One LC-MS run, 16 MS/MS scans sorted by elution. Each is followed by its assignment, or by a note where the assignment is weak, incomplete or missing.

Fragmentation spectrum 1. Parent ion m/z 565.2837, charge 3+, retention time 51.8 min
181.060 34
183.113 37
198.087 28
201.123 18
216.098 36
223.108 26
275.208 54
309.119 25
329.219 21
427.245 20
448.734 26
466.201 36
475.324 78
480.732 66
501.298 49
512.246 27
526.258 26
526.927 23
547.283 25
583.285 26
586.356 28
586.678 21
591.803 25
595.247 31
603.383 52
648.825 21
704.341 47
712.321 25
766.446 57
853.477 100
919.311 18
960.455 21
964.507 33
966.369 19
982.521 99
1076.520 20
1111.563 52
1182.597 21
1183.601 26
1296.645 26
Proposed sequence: VTS(-18.01)QNAEESYQSLKK
ID confidence: possible
Alternatives: VT(-18.01)SQNAEESYQSLKK (unlikely)
Positional isomers that this scan does not fully resolve.
Organism: Chlorobaculum tepidum
Matched peaks, assuming the first:
y2: 275.208
y4: 475.324
y5: 603.383
y6: 766.446
y7: 853.477
y7(2+): 427.245
y8: 982.521
y9: 1111.563
y10: 1182.597
y10(2+): 591.803
y11: 1296.645
y11(2+): 648.825
b2: 201.123
b5: 512.246
b6: 583.285
b7: 712.321
y5-17: 586.356
y8-18: 964.507
y9-18(2+): 547.283
y12-17(2+): 704.341
b2-18: 183.113
int S(-18.01)Q: 198.087
int QS: 216.098
int SLK: 329.219
y10 iso1: 1183.601

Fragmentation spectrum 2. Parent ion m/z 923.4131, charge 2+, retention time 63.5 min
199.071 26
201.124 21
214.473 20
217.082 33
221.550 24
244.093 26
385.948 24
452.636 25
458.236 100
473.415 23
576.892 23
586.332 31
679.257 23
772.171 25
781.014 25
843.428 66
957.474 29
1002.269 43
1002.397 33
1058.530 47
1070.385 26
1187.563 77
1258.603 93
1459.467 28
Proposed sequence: DTDQQAETNGEAKPARD
ID confidence: confident
Theoretical neutral mass: 1844.8137 Da | Organism: Chlorobaculum tepidum
Matched peaks:
y4: 458.236
y5: 586.332
y8: 843.428
y9: 957.474
y10: 1058.530
y11: 1187.563
y12: 1258.603
b2: 217.082
b2-18: 199.071
int DQ: 244.093

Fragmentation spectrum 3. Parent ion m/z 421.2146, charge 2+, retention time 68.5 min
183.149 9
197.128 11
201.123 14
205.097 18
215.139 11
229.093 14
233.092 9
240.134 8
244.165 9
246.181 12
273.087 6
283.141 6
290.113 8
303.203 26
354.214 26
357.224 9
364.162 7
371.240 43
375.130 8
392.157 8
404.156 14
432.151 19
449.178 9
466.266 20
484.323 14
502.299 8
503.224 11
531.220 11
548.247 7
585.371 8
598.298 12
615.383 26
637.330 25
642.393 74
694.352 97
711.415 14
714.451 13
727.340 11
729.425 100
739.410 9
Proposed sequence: FGGNYGVK
ID confidence: confident
Theoretical neutral mass: 840.4130 Da | Organism: Chlorobaculum tepidum
Matched peaks:
y2: 246.181
y3: 303.203
y4: 466.266
y6: 637.330
y7: 694.352
b2: 205.097
int GGN: 229.093
int GGNY: 392.157

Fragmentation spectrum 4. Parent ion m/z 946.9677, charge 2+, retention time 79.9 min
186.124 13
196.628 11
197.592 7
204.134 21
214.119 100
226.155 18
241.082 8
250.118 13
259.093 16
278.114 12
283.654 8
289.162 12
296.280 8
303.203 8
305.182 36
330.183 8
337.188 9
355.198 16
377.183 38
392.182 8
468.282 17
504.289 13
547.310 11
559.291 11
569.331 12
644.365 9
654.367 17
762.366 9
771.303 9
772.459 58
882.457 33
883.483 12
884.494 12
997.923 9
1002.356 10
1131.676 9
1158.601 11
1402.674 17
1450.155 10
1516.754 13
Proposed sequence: VNYLDEEEQPKEITGK selected as M+1
ID confidence: confident
Theoretical neutral mass: 1890.9211 Da | Organism: Chlorobaculum tepidum
Matched peaks:
y2: 204.134
y3: 305.182
y5: 547.310
y7: 772.459
y10: 1158.601
y12: 1402.674
b2: 214.119
b3: 377.183
y8-17: 883.483
a2: 186.124
int PK: 226.155
int EE-18: 241.082
int NY-28: 250.118
int EE: 259.093
int NY: 278.114
int PKE-18: 337.188
int PKE: 355.198
int YLD: 392.182
int PKEI: 468.282
int PKEIT: 569.331
y8-17 iso1: 884.494

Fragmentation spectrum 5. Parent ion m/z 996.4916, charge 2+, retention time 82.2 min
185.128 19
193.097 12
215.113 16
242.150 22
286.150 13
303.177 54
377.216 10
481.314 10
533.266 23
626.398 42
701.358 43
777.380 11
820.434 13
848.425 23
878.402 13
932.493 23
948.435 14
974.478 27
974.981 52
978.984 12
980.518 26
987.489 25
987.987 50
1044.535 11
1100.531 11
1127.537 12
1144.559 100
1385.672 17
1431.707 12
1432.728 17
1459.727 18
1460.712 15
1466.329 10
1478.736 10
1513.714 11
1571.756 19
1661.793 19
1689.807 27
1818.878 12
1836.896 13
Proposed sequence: AIGYGETRPVATNETEAGR
ID confidence: probable
Theoretical neutral mass: 1990.9708 Da | Organism: Chlorobaculum tepidum
Matched peaks:
y3: 303.177
y5: 533.266
y9: 948.435
y11: 1144.559
y13(2+): 701.358
b2: 185.128
b3: 242.150
b8: 848.425
b14: 1459.727
b16: 1689.807
y2-17: 215.113
y3-17: 286.150
y11-17: 1127.537
y14-17: 1513.714
a8: 820.434
p-18(2+): 987.489
p-17(2+): 987.987

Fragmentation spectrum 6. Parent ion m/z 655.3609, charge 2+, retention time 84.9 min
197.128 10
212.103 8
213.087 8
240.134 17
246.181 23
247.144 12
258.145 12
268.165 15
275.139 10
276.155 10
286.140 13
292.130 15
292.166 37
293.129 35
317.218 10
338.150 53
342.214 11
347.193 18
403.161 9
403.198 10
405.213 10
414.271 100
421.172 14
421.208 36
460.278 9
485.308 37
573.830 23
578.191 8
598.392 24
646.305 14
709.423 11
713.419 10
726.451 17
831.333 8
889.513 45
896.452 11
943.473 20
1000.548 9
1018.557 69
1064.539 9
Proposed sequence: YKEYQIAPAVK
ID confidence: confident
Theoretical neutral mass: 1308.7078 Da | Organism: Chlorobaculum tepidum
Matched peaks:
y2: 246.181
y3: 317.218
y4: 414.271
y5: 485.308
y6: 598.392
y7: 726.451
y8: 889.513
y9: 1018.557
y10(2+): 573.830
b2: 292.166
b3: 421.208
b7: 896.452
b9: 1064.539
y7-17: 709.423
y9-18: 1000.548
b2-17: 275.139
b3-18: 403.198
int APA: 240.134
int KE: 258.145
int PAV: 268.165
int YQ: 292.130
int EYQ-18: 403.161
int YQI: 405.213
int EYQ: 421.172

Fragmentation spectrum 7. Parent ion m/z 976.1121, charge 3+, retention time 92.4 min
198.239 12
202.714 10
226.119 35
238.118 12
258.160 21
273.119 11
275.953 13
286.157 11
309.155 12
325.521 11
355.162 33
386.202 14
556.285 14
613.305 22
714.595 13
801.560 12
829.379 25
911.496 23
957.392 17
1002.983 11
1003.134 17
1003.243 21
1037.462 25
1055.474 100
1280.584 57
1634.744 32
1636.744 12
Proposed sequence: VWSDAASNLYGQPGAEPQPETN(+0.98)GHAGGSK
ID confidence: probable
Theoretical neutral mass: 2925.3165 Da | Organism: Chlorobaculum tepidum
Matched peaks:
y6: 556.285
y7: 613.305
y9: 829.379
y11: 1055.474
y13: 1280.584
y17: 1634.744
b2: 286.157
y11-18: 1037.462
a2: 258.160
int QP: 226.119
int ASN: 273.119
int EPQ: 355.162
int ASNL: 386.202

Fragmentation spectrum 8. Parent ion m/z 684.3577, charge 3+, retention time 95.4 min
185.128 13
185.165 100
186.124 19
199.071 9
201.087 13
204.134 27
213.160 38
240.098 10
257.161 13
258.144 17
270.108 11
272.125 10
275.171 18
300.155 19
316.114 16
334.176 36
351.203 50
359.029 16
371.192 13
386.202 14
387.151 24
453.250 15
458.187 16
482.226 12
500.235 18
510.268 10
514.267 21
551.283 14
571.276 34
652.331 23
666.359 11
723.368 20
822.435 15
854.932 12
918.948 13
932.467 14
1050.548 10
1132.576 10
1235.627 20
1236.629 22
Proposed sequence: LVESAEGKGQLDVATFEQK selected as M+2
ID confidence: probable
Theoretical neutral mass: 2048.0426 Da | Organism: Chlorobaculum tepidum
Matched peaks:
y2: 275.171
y4: 551.283
y5: 652.331
y6: 723.368
y7: 822.435
y9: 1050.548
y11: 1235.627
y17(2+): 918.948
b2: 213.160
y2-18: 257.161
y2-17: 258.144
y3-18: 386.202
a2: 185.165
y11 iso1: 1236.629

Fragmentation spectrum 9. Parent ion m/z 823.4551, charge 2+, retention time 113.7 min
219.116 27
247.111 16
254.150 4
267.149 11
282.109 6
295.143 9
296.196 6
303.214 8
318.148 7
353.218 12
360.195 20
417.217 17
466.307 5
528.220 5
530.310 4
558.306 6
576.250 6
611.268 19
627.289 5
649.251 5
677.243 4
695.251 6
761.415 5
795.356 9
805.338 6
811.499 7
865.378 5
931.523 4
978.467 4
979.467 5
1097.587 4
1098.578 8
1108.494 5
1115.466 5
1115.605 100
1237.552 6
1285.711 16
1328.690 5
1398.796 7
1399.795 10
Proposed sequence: M(+15.99)VIGIPSGITEVEKR selected as M+1
ID confidence: confident
Theoretical neutral mass: 1643.8916 Da | Organism: Chlorobaculum tepidum
Matched peaks:
y2: 303.214
y6: 761.415
y8: 931.523
y10: 1115.605
y10(2+): 558.306
y12: 1285.711
y13: 1398.796
b2: 247.111
b3: 360.195
b4: 417.217
y10-18: 1097.587
y10-17: 1098.578
b3-64: 296.196
b4-64: 353.218
a2: 219.116
y13 iso1: 1399.795

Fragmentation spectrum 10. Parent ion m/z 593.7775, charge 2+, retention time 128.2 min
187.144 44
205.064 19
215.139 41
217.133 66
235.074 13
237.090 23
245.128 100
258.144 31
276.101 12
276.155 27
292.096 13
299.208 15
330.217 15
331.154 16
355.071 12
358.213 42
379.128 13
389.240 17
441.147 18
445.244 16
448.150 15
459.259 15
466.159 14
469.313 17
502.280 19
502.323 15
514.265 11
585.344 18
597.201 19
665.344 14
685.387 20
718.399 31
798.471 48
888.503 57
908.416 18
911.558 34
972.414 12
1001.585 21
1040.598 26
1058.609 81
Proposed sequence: LTPFISSM(+15.99)GSM
ID confidence: likely
Matched peaks:
y2: 237.090
y4: 441.147
y9: 972.414
b2: 215.139
b4: 459.259
y3-18: 276.101
y6-18: 597.201
y9-64: 908.416
a2: 187.144

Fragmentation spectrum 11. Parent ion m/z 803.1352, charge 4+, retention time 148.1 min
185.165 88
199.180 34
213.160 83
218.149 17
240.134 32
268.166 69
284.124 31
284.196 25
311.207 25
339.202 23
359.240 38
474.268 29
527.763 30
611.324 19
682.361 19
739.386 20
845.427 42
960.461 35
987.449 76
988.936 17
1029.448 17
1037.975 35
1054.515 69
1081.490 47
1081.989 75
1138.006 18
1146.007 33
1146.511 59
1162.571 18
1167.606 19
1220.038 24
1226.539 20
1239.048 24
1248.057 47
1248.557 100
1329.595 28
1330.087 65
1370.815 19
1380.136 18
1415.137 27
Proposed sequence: VIAPAVYGFESTPSRPGWSMDDYAHDLAR selected as M+1
ID confidence: confident
Theoretical neutral mass: 3207.5084 Da | Organism: Chlorobaculum tepidum
Matched peaks:
y3: 359.240
y4: 474.268
y5: 611.324
y6: 682.361
y7: 845.427
y8: 960.461
y17(2+): 987.449
y18(2+): 1037.975
y19(2+): 1081.490
y20(2+): 1146.007
y22(2+): 1248.057
y23(2+): 1329.595
b2: 213.160
b3: 284.196
y22-18(2+): 1239.048
a2: 185.165
int APA: 240.134
int PAV: 268.166
int APAV: 339.202
y19(2+) iso1: 1081.989
y20(2+) iso1: 1146.511
y22(2+) iso1: 1248.557
y23(2+) iso1: 1330.087

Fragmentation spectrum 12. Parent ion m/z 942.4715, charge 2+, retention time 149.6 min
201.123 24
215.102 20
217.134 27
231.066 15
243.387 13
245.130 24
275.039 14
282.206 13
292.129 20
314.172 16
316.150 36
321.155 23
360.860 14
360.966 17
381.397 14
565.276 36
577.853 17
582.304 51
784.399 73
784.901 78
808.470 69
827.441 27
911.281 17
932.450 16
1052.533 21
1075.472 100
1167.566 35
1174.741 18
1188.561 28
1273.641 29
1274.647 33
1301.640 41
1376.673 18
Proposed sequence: VTDIMRDEDLLPFYR selected as M+1
ID confidence: confident
Theoretical neutral mass: 1881.9295 Da | Organism: Chlorobaculum tepidum
Matched peaks:
y4: 582.304
y6: 808.470
y8: 1052.533
y9: 1167.566
y12(2+): 784.399
b2: 201.123
b3: 316.150
b9: 1075.472
b10: 1188.561
b11: 1301.640
y2-17: 321.155
y4-17: 565.276
a11: 1273.641
int IM: 245.130
y12(2+) iso1: 784.901
a11 iso1: 1274.647

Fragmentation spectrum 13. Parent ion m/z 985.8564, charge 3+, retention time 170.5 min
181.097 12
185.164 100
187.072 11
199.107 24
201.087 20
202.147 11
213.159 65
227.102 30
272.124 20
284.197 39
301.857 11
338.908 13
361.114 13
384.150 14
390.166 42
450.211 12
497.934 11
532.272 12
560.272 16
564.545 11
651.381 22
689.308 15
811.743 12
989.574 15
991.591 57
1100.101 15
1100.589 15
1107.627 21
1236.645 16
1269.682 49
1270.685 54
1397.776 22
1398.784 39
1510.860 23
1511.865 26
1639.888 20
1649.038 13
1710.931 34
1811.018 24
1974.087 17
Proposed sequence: LVAAEGGGTPEYVAELKYDGVAISLLYR selected as M+1
ID confidence: probable
Theoretical neutral mass: 2953.5437 Da | Organism: Chlorobaculum tepidum
Matched peaks:
y5: 651.381
y9: 991.591
y11: 1269.682
y12: 1397.776
y13: 1510.860
y14: 1639.888
y15: 1710.931
b2: 213.159
b3: 284.197
a2: 185.164
int TP-18: 181.097
int EG: 187.072
int TP: 199.107
int AE: 201.087
int PE: 227.102
int AAE: 272.124
int PEY: 390.166
int PEYVA: 560.272
int PEYVAE: 689.308
y11 iso1: 1270.685
y12 iso1: 1398.784
y13 iso1: 1511.865

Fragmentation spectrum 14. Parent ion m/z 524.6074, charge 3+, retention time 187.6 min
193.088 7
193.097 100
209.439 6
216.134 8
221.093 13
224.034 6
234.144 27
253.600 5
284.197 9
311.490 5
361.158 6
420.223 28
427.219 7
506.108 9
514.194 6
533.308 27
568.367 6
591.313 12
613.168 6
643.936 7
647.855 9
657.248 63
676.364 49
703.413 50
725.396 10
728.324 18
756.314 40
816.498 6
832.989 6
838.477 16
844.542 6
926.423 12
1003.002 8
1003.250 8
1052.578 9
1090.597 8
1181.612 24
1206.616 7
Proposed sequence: GYGIEDVIGLLWSK with a sodium ion in place of a proton (+21.982 Da) (unlocalised)
ID confidence: probable
Organism: Chlorobaculum tepidum
Matched peaks:
y2: 234.144
y3: 420.223
y4: 533.308
y6: 703.413
y7: 816.498
y9: 1052.578
y10: 1181.612
y10(2+): 591.313
y11(2+): 647.855
y12(2+): 676.364
b2: 221.093
b6: 657.248
b7: 756.314
b9: 926.423
y2-18: 216.134
a2: 193.097
a7: 728.324
int IGL: 284.197

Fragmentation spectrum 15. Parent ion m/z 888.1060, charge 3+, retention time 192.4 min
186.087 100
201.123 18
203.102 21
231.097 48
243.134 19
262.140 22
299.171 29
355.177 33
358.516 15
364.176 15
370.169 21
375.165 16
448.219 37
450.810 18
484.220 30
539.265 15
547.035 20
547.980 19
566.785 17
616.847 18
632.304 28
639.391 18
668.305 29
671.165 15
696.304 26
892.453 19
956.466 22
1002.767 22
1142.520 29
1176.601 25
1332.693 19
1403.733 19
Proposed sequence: ANLPSPWAEVVGGLQADFLTM(+15.99)WDK selected as M+1
ID confidence: probable
Theoretical neutral mass: 2660.2945 Da | Organism: Chlorobaculum tepidum
Matched peaks:
y2: 262.140
y3: 448.219
y5: 696.304
y7: 956.466
y9: 1142.520
b2: 186.087
b3: 299.171
y5-64: 632.304
y7-64: 892.453
int PWA: 355.177
int PWAE: 484.220
int PSPWA: 539.265
int PSPWAE: 668.305

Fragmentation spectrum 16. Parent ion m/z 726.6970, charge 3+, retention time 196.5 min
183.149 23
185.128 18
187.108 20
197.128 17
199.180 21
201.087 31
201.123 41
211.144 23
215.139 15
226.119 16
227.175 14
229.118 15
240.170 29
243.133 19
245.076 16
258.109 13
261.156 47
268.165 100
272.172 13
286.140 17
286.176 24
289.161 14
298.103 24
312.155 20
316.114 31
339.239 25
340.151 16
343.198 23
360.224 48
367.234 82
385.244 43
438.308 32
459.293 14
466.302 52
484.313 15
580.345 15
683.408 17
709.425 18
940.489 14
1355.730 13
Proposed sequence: not identified

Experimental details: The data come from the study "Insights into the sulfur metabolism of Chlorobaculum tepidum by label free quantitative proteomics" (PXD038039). Species sampled: Chlorobaculum tepidum TLS. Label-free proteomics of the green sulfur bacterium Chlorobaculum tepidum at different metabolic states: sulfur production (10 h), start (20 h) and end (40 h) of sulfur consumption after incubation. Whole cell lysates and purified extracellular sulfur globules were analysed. Recorded for this sample: material: whole cell lysate; time: 40 hours post incubation. Digestion: trypsin. Precursors were fragmented using HCD.